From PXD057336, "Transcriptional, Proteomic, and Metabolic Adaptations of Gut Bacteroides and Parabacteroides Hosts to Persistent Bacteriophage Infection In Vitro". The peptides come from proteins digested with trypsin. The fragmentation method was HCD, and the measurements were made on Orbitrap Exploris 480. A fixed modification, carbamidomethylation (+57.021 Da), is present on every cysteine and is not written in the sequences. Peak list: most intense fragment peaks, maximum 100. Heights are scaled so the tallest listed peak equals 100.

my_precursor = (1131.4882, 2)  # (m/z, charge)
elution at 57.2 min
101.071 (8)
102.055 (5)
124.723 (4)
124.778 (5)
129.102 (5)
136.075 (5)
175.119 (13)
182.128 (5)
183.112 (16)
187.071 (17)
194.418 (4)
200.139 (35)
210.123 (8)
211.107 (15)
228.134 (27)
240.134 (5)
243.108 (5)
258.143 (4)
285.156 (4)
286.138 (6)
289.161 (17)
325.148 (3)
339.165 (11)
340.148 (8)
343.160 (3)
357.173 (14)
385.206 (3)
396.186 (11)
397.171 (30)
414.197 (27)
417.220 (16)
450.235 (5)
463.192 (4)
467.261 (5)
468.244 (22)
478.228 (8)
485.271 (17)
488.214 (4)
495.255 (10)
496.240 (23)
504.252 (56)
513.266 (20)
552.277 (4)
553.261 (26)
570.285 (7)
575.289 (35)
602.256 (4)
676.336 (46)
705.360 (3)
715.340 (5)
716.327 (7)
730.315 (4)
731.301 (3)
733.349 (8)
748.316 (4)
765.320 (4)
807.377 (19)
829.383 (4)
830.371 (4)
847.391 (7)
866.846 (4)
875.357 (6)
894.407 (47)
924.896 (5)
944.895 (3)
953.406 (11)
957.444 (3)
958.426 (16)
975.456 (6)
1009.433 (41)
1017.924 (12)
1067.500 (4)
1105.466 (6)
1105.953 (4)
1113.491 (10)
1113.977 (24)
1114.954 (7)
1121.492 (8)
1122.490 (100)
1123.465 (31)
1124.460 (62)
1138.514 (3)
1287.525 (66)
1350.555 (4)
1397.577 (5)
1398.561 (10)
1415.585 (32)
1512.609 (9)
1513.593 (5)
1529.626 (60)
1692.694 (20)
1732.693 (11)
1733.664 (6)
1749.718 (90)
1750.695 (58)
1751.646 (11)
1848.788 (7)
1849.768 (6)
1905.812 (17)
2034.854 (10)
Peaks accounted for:
| m/z | ion |
|---|---|
| 175.119 | y1 +R |
| 289.161 | y2 +N |
| 417.220 | y3 +Q |
| 504.252 | y4 +S |
| 575.289 | y5 +A |
| 676.336 | y6 +T |
| 807.377 | y7 +M |
| 894.407 | y8 +S |
| 1009.433 | y9 +D |
| 1124.460 | y10 +D |
| 1287.525 | y11 +Y |
| 1415.585 | y12 +Q |
| 1529.626 | y13 +N |
| 765.320 | y13^2+ |
| 1692.694 | y14 +Y |
| 1749.718 | y15 +G |
| 875.357 | y15^2+ |
| 1848.788 | y16 +V |
| 924.896 | y16^2+ |
| 1905.812 | y17 +G |
| 953.406 | y17^2+ |
| 2034.854 | y18 +E |
| 1017.924 | y18^2+ |
| 228.134 | b2 +QV |
| 357.173 | b3 +E |
| 414.197 | b4 +G |
| 513.266 | b5 +V |
| 570.285 | b6 +G |
| 733.349 | b7 +Y |
| 847.391 | b8 +N |
| 975.456 | b9 +Q |
| 1138.514 | b10 +Y |
| 1397.577 | y12-H2O |
| 1398.561 | y12-NH3 |
| 1512.609 | y13-NH3 |
| 1732.693 | y15-NH3 |
| 866.846 | y15-NH3^2+ |
| 944.895 | y17-NH3^2+ |
| 210.123 | b2-H2O |
| 211.107 | b2-NH3 |
| 339.165 | b3-H2O |
| 340.148 | b3-NH3 |
| 396.186 | b4-H2O |
| 397.171 | b4-NH3 |
| 495.255 | b5-H2O |
| 496.240 | b5-NH3 |
| 552.277 | b6-H2O |
| 553.261 | b6-NH3 |
| 715.340 | b7-H2O |
| 716.327 | b7-NH3 |
| 829.383 | b8-H2O |
| 830.371 | b8-NH3 |
| 957.444 | b9-H2O |
| 958.426 | b9-NH3 |
| 1121.492 | b10-NH3 |
| 1350.555 | b12-H2O |
| 101.071 | a1 |
| 200.139 | a2 |
| 485.271 | a5 |
| 705.360 | a7 |
| 1122.490 | prec-H2O^2+ |
| 187.071 | internal EG |
| 243.108 | internal NQ |
| 286.138 | internal VEG |
| 343.160 | internal EGVG |
| 385.206 | internal VEGV |
| 463.192 | internal GYNQ |
| 102.055 | Imm-E |
| 136.075 | Imm-Y |
Proposed peptide: QVEGVGYNQYDDSMTASQNR
Certainty: confident
PTMs: none | Molecular formula: C92H140N28O37S | Precursor error: -1.6 ppm | Bond coverage: 18 of 19 | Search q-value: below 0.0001